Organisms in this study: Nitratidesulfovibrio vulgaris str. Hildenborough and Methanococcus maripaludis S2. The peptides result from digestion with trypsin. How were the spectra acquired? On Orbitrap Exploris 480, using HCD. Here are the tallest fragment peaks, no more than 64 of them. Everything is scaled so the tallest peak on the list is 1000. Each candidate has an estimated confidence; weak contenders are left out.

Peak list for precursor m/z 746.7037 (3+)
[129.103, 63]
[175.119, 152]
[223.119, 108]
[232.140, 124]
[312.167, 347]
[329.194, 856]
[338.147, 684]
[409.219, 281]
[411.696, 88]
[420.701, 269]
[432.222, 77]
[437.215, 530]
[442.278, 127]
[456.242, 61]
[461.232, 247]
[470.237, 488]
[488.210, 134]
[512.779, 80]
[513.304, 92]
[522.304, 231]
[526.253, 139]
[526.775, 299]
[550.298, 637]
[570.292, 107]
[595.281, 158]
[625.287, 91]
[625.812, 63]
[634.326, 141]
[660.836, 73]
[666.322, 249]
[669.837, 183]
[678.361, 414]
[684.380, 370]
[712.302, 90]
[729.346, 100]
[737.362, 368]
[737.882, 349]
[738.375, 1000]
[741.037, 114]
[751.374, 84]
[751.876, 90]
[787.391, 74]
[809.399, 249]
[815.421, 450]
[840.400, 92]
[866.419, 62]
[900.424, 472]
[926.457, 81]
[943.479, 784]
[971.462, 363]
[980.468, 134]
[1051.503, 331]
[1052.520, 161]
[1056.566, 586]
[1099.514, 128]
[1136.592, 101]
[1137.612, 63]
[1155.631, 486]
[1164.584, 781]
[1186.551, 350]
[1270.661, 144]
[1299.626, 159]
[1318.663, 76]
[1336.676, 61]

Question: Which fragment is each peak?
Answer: y1 (175.119), y2 (232.140), b7-H2O 2+ (411.696), b7 2+ (420.701), y4 (432.222), b8-H2O 2+ (461.232), b8 2+ (470.237), b4 (488.210), b9 2+ (526.775), b10 2+ (570.292), y5 (595.281), b11-NH3 2+ (625.812), b11 2+ (634.326), b12-H2O 2+ (660.836), y6 (666.322), b12 2+ (669.837), b6 (712.302), y7 (737.362), prec-NH3 3+ (741.037), b13 2+ (751.374), b13 2+ isotope (751.876), b7 (840.400), y8 (900.424), y9 (971.462), y10 (1099.514), y11 (1186.551), y12 (1299.626)

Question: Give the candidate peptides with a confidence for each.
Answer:
1. TRDDHSKVISQAYAAYAEGR [secure]

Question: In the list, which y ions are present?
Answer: y1, y2, y4, y5, y6, y7, y8, y9, y10, y11 and y12.

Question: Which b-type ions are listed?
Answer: b4, b6, b7, b8, b9, b10, b11, b12 and b13.